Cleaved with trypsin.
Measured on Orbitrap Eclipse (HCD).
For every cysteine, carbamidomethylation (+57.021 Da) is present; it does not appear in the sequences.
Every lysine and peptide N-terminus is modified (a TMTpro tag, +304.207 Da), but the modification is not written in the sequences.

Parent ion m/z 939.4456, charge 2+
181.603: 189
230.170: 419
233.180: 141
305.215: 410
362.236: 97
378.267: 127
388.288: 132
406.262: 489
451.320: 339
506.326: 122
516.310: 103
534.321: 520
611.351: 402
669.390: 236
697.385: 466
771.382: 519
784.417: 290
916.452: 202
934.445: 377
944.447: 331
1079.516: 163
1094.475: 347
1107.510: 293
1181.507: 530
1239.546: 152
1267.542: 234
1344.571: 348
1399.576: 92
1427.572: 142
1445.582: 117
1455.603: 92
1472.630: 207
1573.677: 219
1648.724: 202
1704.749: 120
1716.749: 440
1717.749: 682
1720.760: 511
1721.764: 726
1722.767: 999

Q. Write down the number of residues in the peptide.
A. Length: 9 residues.

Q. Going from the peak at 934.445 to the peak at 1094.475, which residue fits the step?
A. Taking the difference yields 160.030, in agreement with cysteine (C) with carbamidomethylation, residue mass 160.031.

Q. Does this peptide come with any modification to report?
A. No modifications to list.

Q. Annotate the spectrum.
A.
451.320  y1
611.351  y2
771.382  y3
934.445  y4
1094.475  y5
1181.507  y6
1344.571  y7
1472.630  y8
406.262  b1
534.321  b2
697.385  b3
784.417  b4
944.447  b5
1107.510  b6
1267.542  b7
1427.572  b8
1455.603  y8-NH3
516.310  b2-H2O
378.267  a1
506.326  a2
669.390  a3
916.452  a5
1079.516  a6
1239.546  a7
1399.576  a8
305.215  tag ion

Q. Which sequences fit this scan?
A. TQYSCYCCK
Confidence in the match: confident

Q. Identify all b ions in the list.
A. b1, b2, b3, b4, b5, b6, b7 and b8.

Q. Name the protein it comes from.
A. Testin (Tes, P47226), residues 234 to 242.